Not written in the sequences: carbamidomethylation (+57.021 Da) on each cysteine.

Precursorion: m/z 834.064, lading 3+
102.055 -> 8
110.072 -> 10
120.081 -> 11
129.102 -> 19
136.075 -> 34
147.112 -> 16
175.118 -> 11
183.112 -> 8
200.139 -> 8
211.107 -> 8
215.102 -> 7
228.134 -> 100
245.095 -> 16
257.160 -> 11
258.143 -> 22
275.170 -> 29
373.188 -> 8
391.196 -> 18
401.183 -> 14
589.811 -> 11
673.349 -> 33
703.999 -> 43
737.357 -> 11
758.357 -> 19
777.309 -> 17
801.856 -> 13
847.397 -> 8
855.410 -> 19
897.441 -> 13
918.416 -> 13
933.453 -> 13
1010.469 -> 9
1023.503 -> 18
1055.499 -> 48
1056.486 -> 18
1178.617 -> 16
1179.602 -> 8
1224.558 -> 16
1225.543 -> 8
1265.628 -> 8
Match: LNYPM(+15.99)GVWEESPALSHPSVDQK
Confidence: high, 90%
Competing matches: none close
Cleavages seen: 9 of 21; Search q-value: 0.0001; From protein: glycine--tRNA ligase (AXG93_4804s1110, A0A176VQ75); Protein positions: 308-329; Species: Marchantia polymorpha; Precursor neutral mass: 2499.170 Da
Explained peaks:
- 102.055: imm. E
- 110.072: imm. H
- 129.102: y1-18
- 136.075: imm. Y
- 147.112: y1
- 200.139: a2
- 211.107: b2-17
- 215.102: int. VD
- 228.134: b2
- 245.095: int. PM(+15.99)
- 257.160: y2-18
- 258.143: y2-17
- 275.170: y2
- 373.188: b3-18
- 391.196: b3
- 401.183: int. PM(+15.99)GV
- 589.811: y11(2+)
- 673.349: y6
- 703.999: y19(3+)
- 758.357: y20(3+)
- 855.410: y15(2+)
- 897.441: y8
- 933.453: y17(2+)
- 1023.503: y19-64(2+)
- 1055.499: y19(2+)
- 1178.617: y11

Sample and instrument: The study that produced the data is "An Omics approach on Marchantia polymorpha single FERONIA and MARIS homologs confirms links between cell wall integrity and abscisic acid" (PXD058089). Organism: Marchantia polymorpha. Conditions of this sample: run type: fraction series; material: thallus with rhizoids; pooled conditions: Tak-1, Tak-2, Mpfer-1, Mpmri-1; extract: strong cation exchange fractionation; fraction: SCX fraction 7. Proteolytic enzyme: trypsin. Instrument and fragmentation method: Q Exactive Plus, HCD.